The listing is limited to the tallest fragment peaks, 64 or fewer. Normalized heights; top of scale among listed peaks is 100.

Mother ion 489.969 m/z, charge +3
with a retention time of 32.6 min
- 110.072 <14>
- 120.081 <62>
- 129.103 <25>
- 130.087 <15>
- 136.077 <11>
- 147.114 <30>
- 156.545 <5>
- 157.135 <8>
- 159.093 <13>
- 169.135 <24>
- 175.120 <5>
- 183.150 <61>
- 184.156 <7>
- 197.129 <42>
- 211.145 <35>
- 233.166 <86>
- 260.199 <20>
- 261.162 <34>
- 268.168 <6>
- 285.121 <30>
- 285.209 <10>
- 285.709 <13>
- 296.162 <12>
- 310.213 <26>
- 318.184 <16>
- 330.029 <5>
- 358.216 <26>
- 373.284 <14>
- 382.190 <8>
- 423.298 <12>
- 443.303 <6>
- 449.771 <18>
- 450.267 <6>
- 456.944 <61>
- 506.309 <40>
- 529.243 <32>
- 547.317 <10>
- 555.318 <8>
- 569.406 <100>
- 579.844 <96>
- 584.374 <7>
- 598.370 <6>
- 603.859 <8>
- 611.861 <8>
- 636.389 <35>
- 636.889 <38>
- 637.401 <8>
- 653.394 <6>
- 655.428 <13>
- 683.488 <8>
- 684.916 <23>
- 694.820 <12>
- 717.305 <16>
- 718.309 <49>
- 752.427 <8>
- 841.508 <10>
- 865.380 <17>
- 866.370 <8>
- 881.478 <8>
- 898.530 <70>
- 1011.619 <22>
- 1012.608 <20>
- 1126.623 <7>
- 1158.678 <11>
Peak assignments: imm. F = 120.081, y1-H2O = 129.103, y1-NH3 = 130.087, y1 = 147.114, imm. W = 159.093, a2 = 169.135, b2 = 197.129, y2 = 260.199, b3 = 310.213, int. FIG = 318.184, int. PLF = 358.216, y8(2+) = 449.771, y12(3+) = 456.944, y9(2+) = 506.309, y10(2+) = 579.844, y11(2+) = 636.389, y11(2+)+i = 636.889, y6 = 655.428, y12(2+) = 684.916, y7 = 841.508, y8 = 898.530, y9 = 1011.619, y10 = 1158.678
Call: VPLFIGWARPALK
Match confidence: 99%
Formula: C73H114N18O14
Explained intensity: 50%
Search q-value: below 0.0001
Source protein: Dipicolinic acid synthetase, A subunit (DEACI_0973, A0A8S0WQB5)
Location: 101-113
Measured neutral mass: 1466.885 Da
Residues the ladder does not order: A8-A11

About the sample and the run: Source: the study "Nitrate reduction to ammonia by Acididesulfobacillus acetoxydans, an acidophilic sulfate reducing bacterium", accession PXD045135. The sample was obtained from Acididesulfobacillus acetoxydans. Acididesulfobacillus acetoxydans, an acidophilic sulfate reducer, was grown with nitrate or sulfate as electron acceptor to find enzymes of dissimilatory nitrate reduction to ammonium. Comparative proteomics of four biological replicates per condition was performed. Recorded for this sample: strain: DSM 29876; material: cells; medium: anoxic basal medium with glycerol and yeast extract; time: mid-exponential phase; treatment: sulfate as electron acceptor (20 mM sulfate). Proteins were subjected to digestion with trypsin. Spectra were recorded on Orbitrap Exploris 480 using HCD fragmentation.